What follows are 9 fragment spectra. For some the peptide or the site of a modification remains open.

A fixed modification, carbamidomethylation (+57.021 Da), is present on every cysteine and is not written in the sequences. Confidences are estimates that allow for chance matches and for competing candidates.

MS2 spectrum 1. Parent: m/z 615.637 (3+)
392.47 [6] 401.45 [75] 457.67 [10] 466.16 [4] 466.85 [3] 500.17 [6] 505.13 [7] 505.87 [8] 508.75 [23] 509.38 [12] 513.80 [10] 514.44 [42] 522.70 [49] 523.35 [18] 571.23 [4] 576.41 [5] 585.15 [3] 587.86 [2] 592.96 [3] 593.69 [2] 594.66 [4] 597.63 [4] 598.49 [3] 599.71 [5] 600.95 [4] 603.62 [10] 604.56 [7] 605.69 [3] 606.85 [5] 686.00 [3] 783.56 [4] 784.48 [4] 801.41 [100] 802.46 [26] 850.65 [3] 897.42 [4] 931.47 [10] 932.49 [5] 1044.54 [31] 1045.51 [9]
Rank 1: FENHMSNALPQTTINK
Confidence: 90%
Theoretical neutral mass: 1843.8887 Da | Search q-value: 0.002 | Organism: Saccharomyces cerevisiae | Residues the ladder does not order: F1-A8, T13-K16
Fragment annotation:
392.47 [6] [unassigned] 401.45 [75] [y7²⁺] 457.67 [10] [unassigned] 466.16 [4] [b8²⁺] 466.85 [3] [unassigned] 500.17 [6] [unassigned] 505.13 [7] [unassigned] 505.87 [8] [unassigned] 508.75 [23] [unassigned] 509.38 [12] [unassigned] 513.80 [10] [b9-H2O²⁺] 514.44 [42] [unassigned] 522.70 [49] [b9²⁺] 523.35 [18] [unassigned] 571.23 [4] [b10²⁺] 576.41 [5] [y5] 585.15 [3] [unassigned] 587.86 [2] [unassigned] 592.96 [3] [unassigned] 593.69 [2] [unassigned] 594.66 [4] [unassigned] 597.63 [4] [unassigned] 598.49 [3] [unassigned] 599.71 [5] [unassigned] 600.95 [4] [unassigned] 603.62 [10] [unassigned] 604.56 [7] [unassigned] 605.69 [3] [unassigned] 606.85 [5] [unassigned] 686.00 [3] [b12²⁺] 783.56 [4] [y7-H2O] 784.48 [4] [unassigned] 801.41 [100] [y7] 802.46 [26] [y7 isotope] 850.65 [3] [unassigned] 897.42 [4] [unassigned] 931.47 [10] [b8] 932.49 [5] [b8 isotope] 1044.54 [31] [b9] 1045.51 [9] [b9 isotope]

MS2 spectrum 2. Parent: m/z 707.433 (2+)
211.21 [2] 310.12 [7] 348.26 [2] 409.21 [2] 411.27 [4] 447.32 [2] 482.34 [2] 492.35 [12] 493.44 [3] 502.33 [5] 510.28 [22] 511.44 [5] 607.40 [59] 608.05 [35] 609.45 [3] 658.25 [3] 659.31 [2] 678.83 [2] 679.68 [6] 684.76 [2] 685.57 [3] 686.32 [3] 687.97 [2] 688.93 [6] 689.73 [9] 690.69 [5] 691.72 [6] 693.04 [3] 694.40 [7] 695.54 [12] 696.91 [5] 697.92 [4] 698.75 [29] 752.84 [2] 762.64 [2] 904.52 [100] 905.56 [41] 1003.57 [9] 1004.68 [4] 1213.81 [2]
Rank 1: VTPIVPVPIHVSR
Confidence: 90%
Theoretical neutral mass: 1412.8504 Da | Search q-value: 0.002 | Organism: Saccharomyces cerevisiae | Residues the ladder does not order: V1-T2, P3-I4, V7-R13
Fragment annotation:
211.21 [2] [unassigned] 310.12 [7] [unassigned] 348.26 [2] [unassigned] 409.21 [2] [unassigned] 411.27 [4] [b4] 447.32 [2] [unassigned] 482.34 [2] [a5] 492.35 [12] [b5-H2O] 493.44 [3] [b5-H2O isotope] 502.33 [5] [y9²⁺] 510.28 [22] [b5] 511.44 [5] [b5 isotope] 607.40 [59] [b6] 608.05 [35] [unassigned] 609.45 [3] [unassigned] 658.25 [3] [unassigned] 659.31 [2] [unassigned] 678.83 [2] [unassigned] 679.68 [6] [unassigned] 684.76 [2] [unassigned] 685.57 [3] [unassigned] 686.32 [3] [unassigned] 687.97 [2] [unassigned] 688.93 [6] [unassigned] 689.73 [9] [unassigned] 690.69 [5] [unassigned] 691.72 [6] [unassigned] 693.04 [3] [unassigned] 694.40 [7] [unassigned] 695.54 [12] [unassigned] 696.91 [5] [unassigned] 697.92 [4] [unassigned] 698.75 [29] [prec-H2O²⁺] 752.84 [2] [unassigned] 762.64 [2] [unassigned] 904.52 [100] [y8] 905.56 [41] [y8 isotope] 1003.57 [9] [y9] 1004.68 [4] [y9 isotope] 1213.81 [2] [y11]

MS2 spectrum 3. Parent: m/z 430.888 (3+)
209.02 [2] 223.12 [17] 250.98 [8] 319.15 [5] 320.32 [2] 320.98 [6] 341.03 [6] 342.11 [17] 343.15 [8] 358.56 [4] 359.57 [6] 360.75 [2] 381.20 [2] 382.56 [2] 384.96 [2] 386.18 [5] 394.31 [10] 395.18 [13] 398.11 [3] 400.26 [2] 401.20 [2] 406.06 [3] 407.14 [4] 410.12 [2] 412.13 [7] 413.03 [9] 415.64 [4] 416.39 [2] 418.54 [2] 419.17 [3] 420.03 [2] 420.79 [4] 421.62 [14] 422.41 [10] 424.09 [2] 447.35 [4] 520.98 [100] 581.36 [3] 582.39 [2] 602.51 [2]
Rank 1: SYFNEHPVIGK
Confidence: 85%
Theoretical neutral mass: 1289.6404 Da | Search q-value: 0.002 | Organism: Saccharomyces cerevisiae | Residues the ladder does not order: N4-K11
Fragment annotation:
209.02 [2] [unassigned] 223.12 [17] [a2] 250.98 [8] [b2] 319.15 [5] [unassigned] 320.32 [2] [unassigned] 320.98 [6] [unassigned] 341.03 [6] [unassigned] 342.11 [17] [unassigned] 343.15 [8] [unassigned] 358.56 [4] [unassigned] 359.57 [6] [unassigned] 360.75 [2] [unassigned] 381.20 [2] [unassigned] 382.56 [2] [unassigned] 384.96 [2] [unassigned] 386.18 [5] [unassigned] 394.31 [10] [unassigned] 395.18 [13] [unassigned] 398.11 [3] [b3] 400.26 [2] [unassigned] 401.20 [2] [unassigned] 406.06 [3] [unassigned] 407.14 [4] [unassigned] 410.12 [2] [unassigned] 412.13 [7] [unassigned] 413.03 [9] [unassigned] 415.64 [4] [unassigned] 416.39 [2] [unassigned] 418.54 [2] [unassigned] 419.17 [3] [unassigned] 420.03 [2] [unassigned] 420.79 [4] [unassigned] 421.62 [14] [unassigned] 422.41 [10] [unassigned] 424.09 [2] [unassigned] 447.35 [4] [y8²⁺] 520.98 [100] [y9²⁺] 581.36 [3] [unassigned] 582.39 [2] [unassigned] 602.51 [2] [y10²⁺]

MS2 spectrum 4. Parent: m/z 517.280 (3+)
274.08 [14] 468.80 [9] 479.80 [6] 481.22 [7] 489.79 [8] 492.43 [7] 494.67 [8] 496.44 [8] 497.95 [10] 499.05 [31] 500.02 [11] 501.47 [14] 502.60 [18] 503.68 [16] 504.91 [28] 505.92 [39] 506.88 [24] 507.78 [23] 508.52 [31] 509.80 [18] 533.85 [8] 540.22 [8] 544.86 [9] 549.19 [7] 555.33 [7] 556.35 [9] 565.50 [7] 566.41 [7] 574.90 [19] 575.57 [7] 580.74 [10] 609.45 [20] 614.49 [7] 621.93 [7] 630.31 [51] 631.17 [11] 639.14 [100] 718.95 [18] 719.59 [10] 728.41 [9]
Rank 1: LCQIVVNNPSLHR
Confidence: 90%
Theoretical neutral mass: 1548.8195 Da | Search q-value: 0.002 | Organism: Saccharomyces cerevisiae | Residues the ladder does not order: I4-V5, V6-N8, P9-R13
Fragment annotation:
274.08 [14] [b2] 468.80 [9] [y8²⁺] 479.80 [6] [y12³⁺] 481.22 [7] [unassigned] 489.79 [8] [unassigned] 492.43 [7] [unassigned] 494.67 [8] [unassigned] 496.44 [8] [unassigned] 497.95 [10] [unassigned] 499.05 [31] [unassigned] 500.02 [11] [unassigned] 501.47 [14] [unassigned] 502.60 [18] [unassigned] 503.68 [16] [unassigned] 504.91 [28] [unassigned] 505.92 [39] [unassigned] 506.88 [24] [unassigned] 507.78 [23] [unassigned] 508.52 [31] [unassigned] 509.80 [18] [unassigned] 533.85 [8] [unassigned] 540.22 [8] [unassigned] 544.86 [9] [unassigned] 549.19 [7] [unassigned] 555.33 [7] [unassigned] 556.35 [9] [unassigned] 565.50 [7] [unassigned] 566.41 [7] [unassigned] 574.90 [19] [y10²⁺] 575.57 [7] [unassigned] 580.74 [10] [unassigned] 609.45 [20] [y5] 614.49 [7] [b5] 621.93 [7] [unassigned] 630.31 [51] [unassigned] 631.17 [11] [unassigned] 639.14 [100] [y11²⁺] 718.95 [18] [y12²⁺] 719.59 [10] [unassigned] 728.41 [9] [unassigned]

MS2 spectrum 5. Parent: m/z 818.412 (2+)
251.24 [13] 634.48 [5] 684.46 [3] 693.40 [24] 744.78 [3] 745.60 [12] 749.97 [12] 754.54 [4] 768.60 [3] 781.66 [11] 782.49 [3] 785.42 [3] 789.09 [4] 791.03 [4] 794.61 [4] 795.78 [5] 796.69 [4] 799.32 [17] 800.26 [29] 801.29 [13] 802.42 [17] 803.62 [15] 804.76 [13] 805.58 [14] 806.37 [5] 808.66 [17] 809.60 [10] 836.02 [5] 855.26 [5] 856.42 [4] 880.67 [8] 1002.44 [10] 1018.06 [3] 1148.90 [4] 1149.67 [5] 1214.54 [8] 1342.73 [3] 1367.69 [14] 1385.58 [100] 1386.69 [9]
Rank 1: HLPSYQEFPDKFK
Confidence: 99%
Theoretical neutral mass: 1634.8093 Da | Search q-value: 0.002 | Organism: Saccharomyces cerevisiae | Residues the ladder does not order: P3-E7, P9-D10
Fragment annotation:
251.24 [13] [b2] 634.48 [5] [y5] 684.46 [3] [y11-H2O²⁺] 693.40 [24] [y11²⁺] 744.78 [3] [unassigned] 745.60 [12] [b12²⁺] 749.97 [12] [y12²⁺] 754.54 [4] [unassigned] 768.60 [3] [unassigned] 781.66 [11] [y6] 782.49 [3] [y6 isotope] 785.42 [3] [unassigned] 789.09 [4] [unassigned] 791.03 [4] [unassigned] 794.61 [4] [unassigned] 795.78 [5] [unassigned] 796.69 [4] [unassigned] 799.32 [17] [unassigned] 800.26 [29] [unassigned] 801.29 [13] [unassigned] 802.42 [17] [unassigned] 803.62 [15] [unassigned] 804.76 [13] [unassigned] 805.58 [14] [unassigned] 806.37 [5] [unassigned] 808.66 [17] [unassigned] 809.60 [10] [unassigned] 836.02 [5] [unassigned] 855.26 [5] [b7] 856.42 [4] [unassigned] 880.67 [8] [unassigned] 1002.44 [10] [b8] 1018.06 [3] [unassigned] 1148.90 [4] [unassigned] 1149.67 [5] [unassigned] 1214.54 [8] [b10] 1342.73 [3] [b11] 1367.69 [14] [y11-H2O] 1385.58 [100] [y11] 1386.69 [9] [y11 isotope]

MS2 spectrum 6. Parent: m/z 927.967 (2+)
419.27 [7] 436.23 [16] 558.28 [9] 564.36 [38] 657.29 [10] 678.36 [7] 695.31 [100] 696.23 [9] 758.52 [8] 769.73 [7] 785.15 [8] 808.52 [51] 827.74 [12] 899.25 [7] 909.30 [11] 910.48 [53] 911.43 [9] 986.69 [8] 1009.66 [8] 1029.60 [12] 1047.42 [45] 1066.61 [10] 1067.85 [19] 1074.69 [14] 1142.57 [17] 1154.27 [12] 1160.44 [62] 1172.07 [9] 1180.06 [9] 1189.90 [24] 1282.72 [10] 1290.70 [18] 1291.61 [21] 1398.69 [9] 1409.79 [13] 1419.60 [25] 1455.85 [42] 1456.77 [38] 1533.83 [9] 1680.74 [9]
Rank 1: RWNLLNFESFCVAAK
Confidence: 90%
Theoretical neutral mass: 1853.9247 Da | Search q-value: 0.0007 | Organism: Saccharomyces cerevisiae | Residues the ladder does not order: R1-N3, L4-S9, F10-K15
Fragment annotation:
419.27 [7] [unassigned] 436.23 [16] [unassigned] 558.28 [9] [unassigned] 564.36 [38] [unassigned] 657.29 [10] [unassigned] 678.36 [7] [y6-NH3] 695.31 [100] [y6] 696.23 [9] [y6 isotope] 758.52 [8] [unassigned] 769.73 [7] [a6] 785.15 [8] [unassigned] 808.52 [51] [unassigned] 827.74 [12] [unassigned] 899.25 [7] [unassigned] 909.30 [11] [unassigned] 910.48 [53] [unassigned] 911.43 [9] [unassigned] 986.69 [8] [unassigned] 1009.66 [8] [unassigned] 1029.60 [12] [unassigned] 1047.42 [45] [unassigned] 1066.61 [10] [unassigned] 1067.85 [19] [unassigned] 1074.69 [14] [unassigned] 1142.57 [17] [b9-H2O] 1154.27 [12] [unassigned] 1160.44 [62] [b9] 1172.07 [9] [unassigned] 1180.06 [9] [unassigned] 1189.90 [24] [unassigned] 1282.72 [10] [unassigned] 1290.70 [18] [b10-NH3] 1291.61 [21] [unassigned] 1398.69 [9] [y12] 1409.79 [13] [unassigned] 1419.60 [25] [unassigned] 1455.85 [42] [unassigned] 1456.77 [38] [unassigned] 1533.83 [9] [unassigned] 1680.74 [9] [y14-H2O or a14]

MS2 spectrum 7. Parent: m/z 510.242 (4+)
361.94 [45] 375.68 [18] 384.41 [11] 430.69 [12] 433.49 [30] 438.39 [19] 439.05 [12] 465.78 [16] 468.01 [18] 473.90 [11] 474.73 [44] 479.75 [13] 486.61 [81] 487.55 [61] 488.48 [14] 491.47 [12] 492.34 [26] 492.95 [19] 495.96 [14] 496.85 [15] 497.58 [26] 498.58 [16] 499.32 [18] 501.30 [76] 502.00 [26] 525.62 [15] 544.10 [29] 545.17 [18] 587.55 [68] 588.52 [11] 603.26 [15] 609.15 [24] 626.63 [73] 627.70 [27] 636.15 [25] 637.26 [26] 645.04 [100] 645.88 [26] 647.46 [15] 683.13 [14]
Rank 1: TIHIGDIDSNPCCGTHLK
Confidence: 95%
Theoretical neutral mass: 2036.9408 Da | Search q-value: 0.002 | Organism: Saccharomyces cerevisiae | Residues the ladder does not order: T1-D6, S9-K18
Fragment annotation:
361.94 [45] [unassigned] 375.68 [18] [unassigned] 384.41 [11] [unassigned] 430.69 [12] [unassigned] 433.49 [30] [b8²⁺] 438.39 [19] [unassigned] 439.05 [12] [unassigned] 465.78 [16] [unassigned] 468.01 [18] [unassigned] 473.90 [11] [unassigned] 474.73 [44] [unassigned] 479.75 [13] [unassigned] 486.61 [81] [unassigned] 487.55 [61] [unassigned] 488.48 [14] [unassigned] 491.47 [12] [unassigned] 492.34 [26] [unassigned] 492.95 [19] [unassigned] 495.96 [14] [unassigned] 496.85 [15] [unassigned] 497.58 [26] [unassigned] 498.58 [16] [unassigned] 499.32 [18] [unassigned] 501.30 [76] [unassigned] 502.00 [26] [unassigned] 525.62 [15] [unassigned] 544.10 [29] [unassigned] 545.17 [18] [unassigned] 587.55 [68] [y10²⁺] 588.52 [11] [unassigned] 603.26 [15] [unassigned] 609.15 [24] [unassigned] 626.63 [73] [unassigned] 627.70 [27] [unassigned] 636.15 [25] [unassigned] 637.26 [26] [b6] 645.04 [100] [y11²⁺] 645.88 [26] [unassigned] 647.46 [15] [unassigned] 683.13 [14] [unassigned]

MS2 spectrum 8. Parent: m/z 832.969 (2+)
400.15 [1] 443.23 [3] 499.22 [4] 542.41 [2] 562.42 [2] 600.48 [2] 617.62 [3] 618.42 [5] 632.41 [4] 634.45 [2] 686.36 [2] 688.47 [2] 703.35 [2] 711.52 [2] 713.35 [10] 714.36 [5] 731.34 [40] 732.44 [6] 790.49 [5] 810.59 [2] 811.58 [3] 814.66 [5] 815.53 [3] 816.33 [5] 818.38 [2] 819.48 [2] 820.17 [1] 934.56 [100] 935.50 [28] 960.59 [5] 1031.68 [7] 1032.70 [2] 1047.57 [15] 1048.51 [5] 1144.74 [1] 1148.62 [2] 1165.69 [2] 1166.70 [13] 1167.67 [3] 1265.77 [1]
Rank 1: no confident match

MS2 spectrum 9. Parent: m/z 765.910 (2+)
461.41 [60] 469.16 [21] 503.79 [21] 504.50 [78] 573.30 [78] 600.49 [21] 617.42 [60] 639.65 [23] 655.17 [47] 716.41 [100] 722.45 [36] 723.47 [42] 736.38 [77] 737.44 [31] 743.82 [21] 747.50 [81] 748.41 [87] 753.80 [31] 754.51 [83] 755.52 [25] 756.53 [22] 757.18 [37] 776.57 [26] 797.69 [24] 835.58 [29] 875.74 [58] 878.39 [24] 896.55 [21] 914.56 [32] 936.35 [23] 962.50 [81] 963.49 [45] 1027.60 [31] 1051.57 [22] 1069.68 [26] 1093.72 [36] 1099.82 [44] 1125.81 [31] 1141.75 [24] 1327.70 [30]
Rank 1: no reliable match

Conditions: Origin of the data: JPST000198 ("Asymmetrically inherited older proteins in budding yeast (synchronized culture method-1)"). Source species: Saccharomyces cerevisiae. Protease used: trypsin. The mass spectrometer used for acquisition was LTQ Orbitrap. Low-resolution MS/MS; allow 0.5 m/z on fragment masses.